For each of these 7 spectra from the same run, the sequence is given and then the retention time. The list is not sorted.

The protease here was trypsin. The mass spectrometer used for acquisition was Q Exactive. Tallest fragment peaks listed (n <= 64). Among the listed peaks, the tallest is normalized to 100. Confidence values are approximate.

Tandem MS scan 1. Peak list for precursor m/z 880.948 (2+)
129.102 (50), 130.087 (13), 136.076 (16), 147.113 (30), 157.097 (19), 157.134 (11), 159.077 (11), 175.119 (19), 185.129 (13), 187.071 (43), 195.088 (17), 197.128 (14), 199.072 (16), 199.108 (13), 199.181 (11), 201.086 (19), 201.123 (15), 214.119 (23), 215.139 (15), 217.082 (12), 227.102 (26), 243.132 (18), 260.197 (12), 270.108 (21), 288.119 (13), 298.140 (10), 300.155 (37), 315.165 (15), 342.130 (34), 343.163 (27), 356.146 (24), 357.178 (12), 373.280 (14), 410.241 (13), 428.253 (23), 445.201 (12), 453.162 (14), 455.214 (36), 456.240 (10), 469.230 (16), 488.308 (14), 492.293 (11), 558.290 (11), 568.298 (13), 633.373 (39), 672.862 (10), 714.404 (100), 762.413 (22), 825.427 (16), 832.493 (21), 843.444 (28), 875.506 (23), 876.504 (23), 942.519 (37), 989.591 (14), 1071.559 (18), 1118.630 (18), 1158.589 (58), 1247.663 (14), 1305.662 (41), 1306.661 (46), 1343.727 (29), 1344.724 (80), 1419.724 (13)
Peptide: GVGELFSEVEPEDLIK
Match confidence: firm, 99%
Fragment annotation:
a2 129.102
y1-NH3 130.087
y1 147.113
b2 157.097
b3 214.119
y2 260.197
internal GEL 300.155
a4 315.165
internal PED 342.130
b4 343.163
internal EPE 356.146
y3 373.280
a5 428.253
internal EVEP 455.214
b5 456.240
y4 488.308
internal PEDLI 568.298
y6 714.404
y7-H2O 825.427
y7 843.444
y8 942.519
y9 1071.559
y10 1158.589
y11 1305.662
y11 M+1 1306.661
tR = 52.2 min

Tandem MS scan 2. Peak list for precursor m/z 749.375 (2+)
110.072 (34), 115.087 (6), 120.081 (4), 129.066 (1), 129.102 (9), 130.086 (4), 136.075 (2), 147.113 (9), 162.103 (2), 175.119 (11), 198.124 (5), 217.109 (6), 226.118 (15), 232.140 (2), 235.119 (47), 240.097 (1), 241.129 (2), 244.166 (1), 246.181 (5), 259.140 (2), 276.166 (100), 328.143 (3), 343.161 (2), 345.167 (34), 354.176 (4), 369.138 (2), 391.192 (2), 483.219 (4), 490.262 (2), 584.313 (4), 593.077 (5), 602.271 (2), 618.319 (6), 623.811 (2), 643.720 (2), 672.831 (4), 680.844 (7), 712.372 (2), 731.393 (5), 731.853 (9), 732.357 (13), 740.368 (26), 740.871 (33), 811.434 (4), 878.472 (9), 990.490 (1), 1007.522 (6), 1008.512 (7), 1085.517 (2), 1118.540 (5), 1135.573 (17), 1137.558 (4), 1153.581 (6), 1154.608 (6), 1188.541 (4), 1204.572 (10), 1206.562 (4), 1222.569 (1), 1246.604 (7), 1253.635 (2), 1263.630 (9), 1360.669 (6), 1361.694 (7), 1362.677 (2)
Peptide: HPQQEFLQVDTR
Match confidence: firm, 99%
Fragment annotation:
imm H 110.072
imm F 120.081
y1 175.119
internal PQ-CO 198.124
b2-H2O 217.109
internal PQ 226.118
b2 235.119
y2-NH3 259.140
y2 276.166
internal QVD 343.161
b3-H2O 345.167
internal PQQ 354.176
y3 391.192
internal PQQE 483.219
y4 490.262
b5-H2O 602.271
y5 618.319
y10-NH3 2+ 623.811
y11 2+ 680.844
parent-H2O 2+ 740.368
parent-H2O 2+ M+1 740.871
y7 878.472
y8 1007.522
y9-NH3 1118.540
y9 1135.573
b10-H2O 1204.572
y10-NH3 1246.604
y10 1263.630
tR = 22.5 min

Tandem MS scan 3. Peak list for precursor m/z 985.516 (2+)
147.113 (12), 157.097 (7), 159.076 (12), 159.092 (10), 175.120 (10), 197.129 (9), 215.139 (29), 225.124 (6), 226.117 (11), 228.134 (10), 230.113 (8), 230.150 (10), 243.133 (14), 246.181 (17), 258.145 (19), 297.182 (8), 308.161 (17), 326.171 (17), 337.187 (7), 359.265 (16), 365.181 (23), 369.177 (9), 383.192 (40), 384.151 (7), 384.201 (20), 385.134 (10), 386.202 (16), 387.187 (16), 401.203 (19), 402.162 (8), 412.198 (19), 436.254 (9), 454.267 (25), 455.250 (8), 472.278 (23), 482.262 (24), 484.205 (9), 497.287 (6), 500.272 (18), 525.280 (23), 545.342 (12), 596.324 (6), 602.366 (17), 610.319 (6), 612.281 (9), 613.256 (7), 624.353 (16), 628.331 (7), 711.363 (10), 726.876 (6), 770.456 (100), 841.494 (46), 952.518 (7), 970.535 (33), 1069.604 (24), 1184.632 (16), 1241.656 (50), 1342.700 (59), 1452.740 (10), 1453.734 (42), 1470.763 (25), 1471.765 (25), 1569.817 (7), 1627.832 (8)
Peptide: ELTGVQTGDVEAPAGWIVK
Match confidence: firm, 99%
Fragment annotation:
y1 147.113
internal GV 157.097
internal TG 159.076
imm W 159.092
a2 215.139
b2-H2O 225.124
internal PAG 226.117
internal VQ 228.134
internal QT 230.113
b2 243.133
y2 246.181
internal TGV 258.145
b3-H2O 326.171
y3 359.265
internal EAPA 369.177
b4-H2O 383.192
internal TGVQ 386.202
b4 401.203
internal QTGD 402.162
internal PAGW 412.198
a5 472.278
b5-H2O 482.262
b5 500.272
internal PAGWI 525.280
y4 545.342
y5 602.366
b6-H2O 610.319
internal PAGWIV 624.353
b6 628.331
b7-H2O 711.363
y14-H2O 2+ 726.876
y7 770.456
y8 841.494
y9-H2O 952.518
y9 970.535
y10 1069.604
y11 1184.632
y12 1241.656
y13 1342.700
y14-H2O 1452.740
y14-NH3 1453.734
y14 1470.763
y14 M+1 1471.765
y15 1569.817
tR = 41.9 min

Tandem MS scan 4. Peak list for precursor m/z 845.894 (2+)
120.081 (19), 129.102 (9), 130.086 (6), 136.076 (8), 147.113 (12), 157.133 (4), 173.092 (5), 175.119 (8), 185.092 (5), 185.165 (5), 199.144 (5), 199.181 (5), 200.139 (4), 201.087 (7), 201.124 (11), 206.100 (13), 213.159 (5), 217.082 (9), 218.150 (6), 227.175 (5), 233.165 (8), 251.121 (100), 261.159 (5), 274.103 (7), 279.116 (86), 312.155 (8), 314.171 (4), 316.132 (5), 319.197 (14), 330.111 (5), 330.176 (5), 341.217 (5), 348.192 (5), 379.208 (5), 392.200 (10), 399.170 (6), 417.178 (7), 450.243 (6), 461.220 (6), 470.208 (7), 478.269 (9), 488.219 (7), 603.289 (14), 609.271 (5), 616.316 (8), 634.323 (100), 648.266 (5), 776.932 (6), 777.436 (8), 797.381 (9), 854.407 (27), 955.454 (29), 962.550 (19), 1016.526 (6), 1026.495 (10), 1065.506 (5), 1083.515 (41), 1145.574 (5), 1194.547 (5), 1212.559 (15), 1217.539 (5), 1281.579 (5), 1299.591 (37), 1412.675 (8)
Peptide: MFISEGATGYPSMTAK
Match confidence: firm, 99%
Fragment annotation:
imm F 120.081
y1-H2O 129.102
y1-NH3 130.086
imm Y 136.076
y1 147.113
internal AT 173.092
internal PS 185.092
y2-H2O 200.139
y2-NH3 201.124
internal SE 217.082
y2 218.150
internal FI-CO 233.165
a2 251.121
internal FI 261.159
internal SEG 274.103
b2 279.116
internal PSM 316.132
y3 319.197
internal FIS 348.192
b3 392.200
internal PSMT 417.178
y4 450.243
b4-H2O 461.220
internal PSMTA 488.219
y6-H2O 616.316
y6 634.323
y7 797.381
y8 854.407
y9 955.454
y10 1026.495
y11-H2O 1065.506
y11 1083.515
y12-H2O 1194.547
y12 1212.559
y13-H2O 1281.579
y13 1299.591
y14 1412.675
tR = 33.4 min

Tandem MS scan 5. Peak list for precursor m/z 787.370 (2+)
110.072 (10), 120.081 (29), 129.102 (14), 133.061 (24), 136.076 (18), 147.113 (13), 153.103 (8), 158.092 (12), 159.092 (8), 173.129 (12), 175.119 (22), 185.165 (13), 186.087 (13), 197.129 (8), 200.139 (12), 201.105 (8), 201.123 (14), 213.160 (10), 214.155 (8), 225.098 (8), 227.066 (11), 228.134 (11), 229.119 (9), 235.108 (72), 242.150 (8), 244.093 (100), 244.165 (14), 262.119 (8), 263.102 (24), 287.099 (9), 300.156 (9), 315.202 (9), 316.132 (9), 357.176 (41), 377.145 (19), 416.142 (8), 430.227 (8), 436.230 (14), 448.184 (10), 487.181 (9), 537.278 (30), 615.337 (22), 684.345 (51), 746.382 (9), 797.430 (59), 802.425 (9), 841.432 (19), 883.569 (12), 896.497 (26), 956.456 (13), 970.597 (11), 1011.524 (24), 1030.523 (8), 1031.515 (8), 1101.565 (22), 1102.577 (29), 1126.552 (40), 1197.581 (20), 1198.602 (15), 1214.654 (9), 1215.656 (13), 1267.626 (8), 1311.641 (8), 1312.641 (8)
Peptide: DFNADDVLFTFNR
Match confidence: firm, 99%
Fragment annotation:
imm F 120.081
y1-NH3 158.092
y1 175.119
internal VL-CO 185.165
internal NA 186.087
internal VL 213.160
a2 235.108
internal FN 262.119
b2 263.102
b3 377.145
internal NADD 416.142
y3 436.230
b4 448.184
y4 537.278
y5 684.345
y6 797.430
y7 896.497
y8 1011.524
y9 1126.552
y10 1197.581
y11 1311.641
y11 M+1 1312.641
tR = 52.9 min

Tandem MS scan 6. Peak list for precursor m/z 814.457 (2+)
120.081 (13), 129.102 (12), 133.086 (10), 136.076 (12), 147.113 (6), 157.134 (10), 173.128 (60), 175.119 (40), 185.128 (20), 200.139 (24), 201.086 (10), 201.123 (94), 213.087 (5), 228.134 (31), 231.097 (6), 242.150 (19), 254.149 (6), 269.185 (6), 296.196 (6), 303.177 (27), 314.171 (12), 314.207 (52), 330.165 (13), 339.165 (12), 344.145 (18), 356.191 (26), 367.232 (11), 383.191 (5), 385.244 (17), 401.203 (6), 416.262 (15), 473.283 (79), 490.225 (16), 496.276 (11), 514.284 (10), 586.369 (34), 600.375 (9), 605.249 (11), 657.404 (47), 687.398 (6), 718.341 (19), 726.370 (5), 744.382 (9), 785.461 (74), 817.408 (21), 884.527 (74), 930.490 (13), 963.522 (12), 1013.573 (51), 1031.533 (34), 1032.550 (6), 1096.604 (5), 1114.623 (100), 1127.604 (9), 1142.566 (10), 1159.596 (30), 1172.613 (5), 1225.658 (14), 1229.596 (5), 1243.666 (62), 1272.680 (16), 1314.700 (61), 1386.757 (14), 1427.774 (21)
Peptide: SLLAETEVQAIGLGAR
Match confidence: firm, 99%
Fragment annotation:
internal LA-CO 157.134
a2 173.128
y1 175.119
internal LA 185.128
internal VQ-CO 200.139
internal AE 201.086
b2 201.123
internal ET-H2O 213.087
internal VQ 228.134
internal ET 231.097
internal AIG 242.150
b3-H2O 296.196
y3 303.177
internal LAE 314.171
b3 314.207
internal TEV 330.165
b4-H2O 367.232
b4 385.244
y4 416.262
y5 473.283
b5-H2O 496.276
b5 514.284
y6 586.369
y7 657.404
b7-H2O 726.370
b7 744.382
y8 785.461
y9 884.527
y10 1013.573
y11-H2O 1096.604
y11 1114.623
y12-H2O 1225.658
y12 1243.666
y13 1314.700
y14 1427.774
tR = 44.0 min

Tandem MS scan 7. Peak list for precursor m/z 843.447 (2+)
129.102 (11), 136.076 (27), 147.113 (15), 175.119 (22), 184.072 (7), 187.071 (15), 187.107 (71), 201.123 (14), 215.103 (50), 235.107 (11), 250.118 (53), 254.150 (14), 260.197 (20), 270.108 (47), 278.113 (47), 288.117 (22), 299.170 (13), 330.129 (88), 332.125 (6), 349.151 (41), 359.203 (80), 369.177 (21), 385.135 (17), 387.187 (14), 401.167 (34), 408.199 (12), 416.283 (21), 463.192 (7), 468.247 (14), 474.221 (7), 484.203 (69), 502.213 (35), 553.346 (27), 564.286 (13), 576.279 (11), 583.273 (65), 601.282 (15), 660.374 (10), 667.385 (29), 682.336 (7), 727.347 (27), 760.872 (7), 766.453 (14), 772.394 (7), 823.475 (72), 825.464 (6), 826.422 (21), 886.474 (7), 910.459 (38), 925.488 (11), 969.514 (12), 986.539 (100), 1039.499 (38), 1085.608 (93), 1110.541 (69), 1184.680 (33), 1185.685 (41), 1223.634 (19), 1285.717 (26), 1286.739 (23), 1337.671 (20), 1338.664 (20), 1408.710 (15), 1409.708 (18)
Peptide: DVDATVVYGVNHGVLK
Match confidence: firm, 99%
Fragment annotation:
y1-H2O 129.102
imm Y 136.076
y1 147.113
internal DA 187.071
a2 187.107
internal TV 201.123
b2 215.103
y2 260.197
internal DAT-H2O 270.108
internal DAT 288.117
b3 330.129
internal VDAT 387.187
b4 401.167
internal GVNH 408.199
y4 416.283
a5 474.221
b5-H2O 484.203
b5 502.213
y5 553.346
b6-H2O 583.273
b6 601.282
y6 667.385
b7-H2O 682.336
y7 766.453
y8 823.475
y9-NH3 969.514
y9 986.539
y10 1085.608
y11 1184.680
y11 M+1 1185.685
y12 1285.717
Likely also present: NYANLAESYSTIPSR, charge 2, m/z 843.41; its peaks: y1 175.119, b2 278.113, b3 349.151, y3 359.203, b4 463.192, b5 576.279, y8 910.459, y9 1039.499, y10 1110.541, y12 1337.671, y13 1408.710
tR = 32.3 min